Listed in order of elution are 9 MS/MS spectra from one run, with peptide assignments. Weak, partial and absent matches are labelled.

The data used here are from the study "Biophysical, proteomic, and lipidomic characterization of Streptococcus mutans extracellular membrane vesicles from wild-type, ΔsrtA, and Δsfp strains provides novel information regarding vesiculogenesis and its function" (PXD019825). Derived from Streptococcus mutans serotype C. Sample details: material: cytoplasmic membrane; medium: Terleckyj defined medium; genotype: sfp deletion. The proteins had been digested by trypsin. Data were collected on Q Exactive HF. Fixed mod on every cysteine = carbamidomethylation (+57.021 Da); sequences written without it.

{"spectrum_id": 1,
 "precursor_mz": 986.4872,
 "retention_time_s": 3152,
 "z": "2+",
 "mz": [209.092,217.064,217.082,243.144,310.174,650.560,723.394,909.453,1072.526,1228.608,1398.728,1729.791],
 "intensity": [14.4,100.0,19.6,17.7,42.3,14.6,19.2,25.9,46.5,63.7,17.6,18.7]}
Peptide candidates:
1. NKSEDGLGVYGEGSGVIYK 90%
PTMs: none
Precursor mass error: +0.7 ppm
Residues whose order the peaks leave open: N1-K2, S3-D5, G6-L7, G8-V9, G11-E12, G13-I17, Y18-K19
Explained peaks: 217.082 [int. SE], 243.144 [b2], 310.174 [y2], 723.394 [y7], 909.453 [y9], 1072.526 [y10], 1228.608 [y12], 1398.728 [y14], 1729.791 [y17]

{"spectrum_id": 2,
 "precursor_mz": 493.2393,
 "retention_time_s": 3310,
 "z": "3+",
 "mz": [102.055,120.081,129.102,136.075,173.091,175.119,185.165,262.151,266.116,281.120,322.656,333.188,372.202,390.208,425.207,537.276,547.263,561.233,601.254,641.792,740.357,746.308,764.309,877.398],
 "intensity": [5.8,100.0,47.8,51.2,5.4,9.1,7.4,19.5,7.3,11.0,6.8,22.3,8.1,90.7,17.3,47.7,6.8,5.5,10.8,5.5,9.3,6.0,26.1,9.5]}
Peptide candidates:
1. LSTDNYKHEAGSR 90%
PTMs: none
Precursor mass error: +0.2 ppm
Residues whose order the peaks leave open: L1-E9, A10-G11
Explained peaks: 102.055 [imm(E)], 136.075 [imm(Y)], 175.119 [y1], 262.151 [y2], 372.202 [y4-H2O], 390.208 [y4]

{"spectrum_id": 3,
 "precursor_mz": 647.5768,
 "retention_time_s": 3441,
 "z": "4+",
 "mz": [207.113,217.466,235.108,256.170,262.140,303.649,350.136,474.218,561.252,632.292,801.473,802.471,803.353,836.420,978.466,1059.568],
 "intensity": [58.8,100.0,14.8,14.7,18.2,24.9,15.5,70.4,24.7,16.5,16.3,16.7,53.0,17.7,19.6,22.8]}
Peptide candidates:
1. FKVMAPNDPDRTVTVIGNASPDDK 90%
PTMs: none
Precursor mass error: +1.3 ppm
Residues whose order the peaks leave open: F1-I16, G17-N18, P21-D22, D23-K24
Explained peaks: 262.140 [y2], 474.218 [y4], 561.252 [y5], 632.292 [y6], 803.353 [y8]

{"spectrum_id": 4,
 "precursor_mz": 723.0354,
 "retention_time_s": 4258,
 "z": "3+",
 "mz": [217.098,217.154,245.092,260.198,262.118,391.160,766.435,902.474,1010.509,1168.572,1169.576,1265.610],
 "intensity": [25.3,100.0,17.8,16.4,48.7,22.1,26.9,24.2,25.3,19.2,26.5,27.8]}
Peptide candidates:
1. FNEVKVNAPSAEDTYEILK 90%
PTMs: none
Precursor mass error: -0.0 ppm
Residues whose order the peaks leave open: F1-N2, V4-A8, S10-A11, E12-D13, T14-I17, L18-K19
Explained peaks: 245.092 [b2-NH3], 260.198 [y2], 262.118 [b2], 391.160 [b3], 766.435 [y6], 902.474 [b8], 1010.509 [y8], 1168.572 [y10], 1169.576 [y10 M+1], 1265.610 [y11]

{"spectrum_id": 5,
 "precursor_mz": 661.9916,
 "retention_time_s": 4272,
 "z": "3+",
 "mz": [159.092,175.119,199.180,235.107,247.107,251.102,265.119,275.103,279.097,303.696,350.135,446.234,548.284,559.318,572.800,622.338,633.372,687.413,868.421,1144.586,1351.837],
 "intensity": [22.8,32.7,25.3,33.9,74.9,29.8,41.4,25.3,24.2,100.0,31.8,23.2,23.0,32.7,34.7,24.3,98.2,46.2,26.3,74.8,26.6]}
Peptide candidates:
1. EYDYAVVNDEVKLAAER 90%
PTMs: none
Precursor mass error: -2.8 ppm
Residues whose order the peaks leave open: E1-V6, N8-V11, A14-E16
Explained peaks: 175.119 [y1], 265.119 [a2], 275.103 [b2-H2O], 350.135 [int. DYA], 446.234 [y4], 559.318 [y5], 572.800 [y10²⁺], 622.338 [y11²⁺], 687.413 [y6], 1144.586 [y10]

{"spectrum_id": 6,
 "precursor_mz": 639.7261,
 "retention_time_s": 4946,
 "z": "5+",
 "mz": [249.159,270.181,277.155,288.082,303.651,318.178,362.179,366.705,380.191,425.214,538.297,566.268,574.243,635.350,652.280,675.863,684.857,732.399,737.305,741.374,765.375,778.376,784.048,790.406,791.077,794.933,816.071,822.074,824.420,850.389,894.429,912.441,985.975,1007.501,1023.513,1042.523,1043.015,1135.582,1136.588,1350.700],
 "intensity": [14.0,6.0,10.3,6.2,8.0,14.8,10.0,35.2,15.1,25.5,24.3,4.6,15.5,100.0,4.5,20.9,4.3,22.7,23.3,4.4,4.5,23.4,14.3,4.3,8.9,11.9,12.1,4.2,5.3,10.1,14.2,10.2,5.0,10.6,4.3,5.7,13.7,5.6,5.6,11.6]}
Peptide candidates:
1. ELHFDISDEELKHRQETIELPPLYSR 90%
PTMs: none
Precursor mass error: -3.2 ppm
Residues whose order the peaks leave open: E1-H3, F4-E19, Y24-S25
Explained peaks: 249.159 [int. LY-CO], 277.155 [int. LY], 318.178 [y5²⁺], 362.179 [b3-H2O], 366.705 [y6²⁺], 380.191 [b3], 425.214 [y3], 538.297 [y4], 635.350 [y5], 732.399 [y6], 784.048 [b19³⁺], 1007.501 [b25³⁺]

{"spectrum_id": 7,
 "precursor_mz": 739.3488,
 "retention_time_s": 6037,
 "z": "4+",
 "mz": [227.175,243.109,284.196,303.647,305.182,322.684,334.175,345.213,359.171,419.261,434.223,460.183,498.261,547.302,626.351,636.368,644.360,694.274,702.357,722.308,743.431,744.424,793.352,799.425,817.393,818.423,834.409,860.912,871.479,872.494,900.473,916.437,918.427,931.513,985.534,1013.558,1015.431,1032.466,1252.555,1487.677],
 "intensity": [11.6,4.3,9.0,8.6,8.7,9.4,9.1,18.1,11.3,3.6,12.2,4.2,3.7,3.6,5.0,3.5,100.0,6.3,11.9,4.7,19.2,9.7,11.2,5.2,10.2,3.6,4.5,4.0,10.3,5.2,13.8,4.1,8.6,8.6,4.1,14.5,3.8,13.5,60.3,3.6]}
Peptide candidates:
1. VGMEAAYAPFNWTQDNSSNGAVPIEGTK 90%
PTMs: none
Precursor mass error: +3.7 ppm
Residues whose order the peaks leave open: V1-Y7, P9-S18, G20-A21, G26-K28
Explained peaks: 243.109 [int. NGA], 305.182 [y3], 322.684 [y6²⁺], 359.171 [int. PFN], 434.223 [y4], 547.302 [y5], 626.351 [y6-H2O], 644.360 [y6], 722.308 [b7], 743.431 [y7], 793.352 [b8], 871.479 [y9], 985.534 [y10]
Likely co-fragmented peptide: LGYVSLEFAQQSNDDYLLTYKYPTK, charge 4, m/z 739.87; its peaks: 334.175 [b3], 345.213 [y3], 636.368 [y5], 1013.558 [y8]

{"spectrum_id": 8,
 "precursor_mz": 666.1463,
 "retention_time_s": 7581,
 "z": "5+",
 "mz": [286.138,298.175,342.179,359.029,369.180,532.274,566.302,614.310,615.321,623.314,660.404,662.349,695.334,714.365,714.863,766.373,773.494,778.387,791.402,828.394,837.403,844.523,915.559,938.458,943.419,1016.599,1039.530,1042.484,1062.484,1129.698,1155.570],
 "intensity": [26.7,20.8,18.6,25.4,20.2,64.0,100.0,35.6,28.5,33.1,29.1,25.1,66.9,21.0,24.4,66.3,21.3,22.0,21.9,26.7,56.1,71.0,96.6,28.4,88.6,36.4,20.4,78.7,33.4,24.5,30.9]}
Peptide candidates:
1. EIHDTLGHALTGISAGIDAVTVLVDFDPNHAK 60%
Explained peaks: 286.138 [int. GID], 566.302 [y5], 614.310 [b12-H2O²⁺], 623.314 [b12²⁺], 714.365 [b14-H2O²⁺], 714.863 [b14-H2O²⁺ M+1], 766.373 [b7], 778.387 [b16-H2O²⁺], 828.394 [y7], 943.419 [y8], 1042.484 [y9], 1155.570 [y10]

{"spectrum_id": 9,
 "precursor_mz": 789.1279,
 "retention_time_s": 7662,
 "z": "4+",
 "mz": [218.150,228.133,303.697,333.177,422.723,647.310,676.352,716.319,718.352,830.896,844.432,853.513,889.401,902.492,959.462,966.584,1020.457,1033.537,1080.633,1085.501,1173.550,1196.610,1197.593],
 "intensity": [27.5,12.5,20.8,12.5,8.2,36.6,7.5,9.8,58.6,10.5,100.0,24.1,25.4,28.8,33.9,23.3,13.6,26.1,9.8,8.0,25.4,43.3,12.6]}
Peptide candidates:
1. AKYGEEPNMFAALAYDSVYMIADAAKDAK 90%
PTMs: none
Precursor mass error: -0.3 ppm
Residues whose order the peaks leave open: A1-N8, F10-A14, Y15-V18, I21-K26, A28-K29
Explained peaks: 218.150 [y2], 333.177 [y3], 830.896 [y15²⁺], 889.401 [b8], 902.492 [y9], 1020.457 [b9], 1033.537 [y10], 1196.610 [y11]
Likely co-fragmented peptide: LNLKLDGVINIDVDPACLVER, charge 3, m/z 789.43; its peaks: 228.133 [b2], 844.432 [y7], 853.513 [b8], 959.462 [y8], 1173.550 [y10]